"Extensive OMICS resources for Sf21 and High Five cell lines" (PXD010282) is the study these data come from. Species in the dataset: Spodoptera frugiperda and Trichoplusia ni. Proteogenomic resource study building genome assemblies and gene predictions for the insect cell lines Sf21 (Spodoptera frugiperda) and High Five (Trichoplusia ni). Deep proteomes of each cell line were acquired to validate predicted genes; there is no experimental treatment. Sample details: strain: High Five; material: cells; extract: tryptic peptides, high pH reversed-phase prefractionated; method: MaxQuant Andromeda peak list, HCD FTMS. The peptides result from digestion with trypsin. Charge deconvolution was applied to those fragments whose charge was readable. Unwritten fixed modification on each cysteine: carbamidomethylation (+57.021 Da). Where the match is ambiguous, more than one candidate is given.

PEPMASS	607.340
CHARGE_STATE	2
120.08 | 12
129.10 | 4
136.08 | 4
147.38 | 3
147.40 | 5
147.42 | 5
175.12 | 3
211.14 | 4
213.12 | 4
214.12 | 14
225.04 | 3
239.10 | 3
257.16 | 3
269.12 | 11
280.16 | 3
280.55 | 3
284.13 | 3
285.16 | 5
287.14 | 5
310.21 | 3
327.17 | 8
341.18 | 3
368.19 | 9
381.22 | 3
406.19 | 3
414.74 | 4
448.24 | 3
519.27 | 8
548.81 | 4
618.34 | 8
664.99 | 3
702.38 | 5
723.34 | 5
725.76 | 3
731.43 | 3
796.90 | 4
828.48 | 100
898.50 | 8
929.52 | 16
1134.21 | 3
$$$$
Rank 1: VGGATPLVIACR (confidence 0.99)
Molecular formula: C52H92N16O15S
Calculated mass: 1212.6649 Da
Backbone bonds with an ion: 8 of 11
Measured neutral mass: 1212.665 Da
Order not fixed by the main ion series: V1-G3, A10-C11
Peak identities:
- 129.10: a2+
- 175.12: y1+
- 211.14: internal-PL
- 214.12: b3+
- 257.16: a4+
- 285.16: b4+
- 287.14: internal-GGAT
- 310.21: internal-PLV
- 327.17: internal-GATP
- 368.19: b5-H2O+
- 406.19: y3+
- 414.74: y7++
- 519.27: y4+
- 548.81: y11-H2O++
- 618.34: y5+
- 731.43: y6+
- 828.48: y7+
- 929.52: y8+